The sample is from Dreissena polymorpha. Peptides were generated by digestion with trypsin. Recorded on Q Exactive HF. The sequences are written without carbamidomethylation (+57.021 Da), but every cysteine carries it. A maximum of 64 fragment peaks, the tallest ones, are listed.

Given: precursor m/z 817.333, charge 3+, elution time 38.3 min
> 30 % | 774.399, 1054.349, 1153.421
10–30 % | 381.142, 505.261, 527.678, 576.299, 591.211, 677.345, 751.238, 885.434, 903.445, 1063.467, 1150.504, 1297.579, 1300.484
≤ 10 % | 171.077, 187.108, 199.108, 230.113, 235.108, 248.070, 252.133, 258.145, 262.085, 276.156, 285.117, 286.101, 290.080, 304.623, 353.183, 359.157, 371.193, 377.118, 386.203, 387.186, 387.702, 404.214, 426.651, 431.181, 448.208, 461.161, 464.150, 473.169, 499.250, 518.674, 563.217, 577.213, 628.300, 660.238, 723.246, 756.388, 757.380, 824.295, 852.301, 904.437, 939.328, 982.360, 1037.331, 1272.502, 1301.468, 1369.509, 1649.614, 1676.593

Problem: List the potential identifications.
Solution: RCGGCCTSDVFSCEPTATQEK
Confidence in the match: 99%
Not ruled out: none in contention

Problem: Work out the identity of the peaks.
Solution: {"PT internal": 199.108, "TQ internal": 230.113, "FS internal": 235.108, "SC internal": 248.070, "y(2)-H2O": 258.145, "CT internal": 262.085, "y(2)": 276.156, "CE internal": 290.080, "TQE internal": 359.157, "PTAT internal": 371.193, "y(3)-H2O": 386.203, "y(3)-NH3": 387.186, "y(7)++": 387.702, "y(3)": 404.214, "b(7)++": 426.651, "b(4)": 431.181, "b(8)-H2O++": 461.161, "PTATQ internal": 499.250, "y(4)": 505.261, "b(9)-H2O++": 518.674, "b(9)++": 527.678, "a(5)": 563.217, "y(5)": 576.299, "b(10)++": 577.213, "b(5)": 591.211, "y(6)": 677.345, "a(6)": 723.246, "b(6)": 751.238, "y(7)-H2O": 756.388, "y(7)-NH3": 757.380, "y(7)": 774.399, "a(7)": 824.295, "b(7)": 852.301, "y(8)-H2O": 885.434, "y(8)": 903.445, "b(8)": 939.328, "b(9)-NH3": 1037.331, "b(9)": 1054.349, "y(9)": 1063.467, "y(10)": 1150.504, "b(10)": 1153.421, "y(11)": 1297.579, "b(11)": 1300.484, "b(12)-H2O": 1369.509, "b(14)": 1676.593}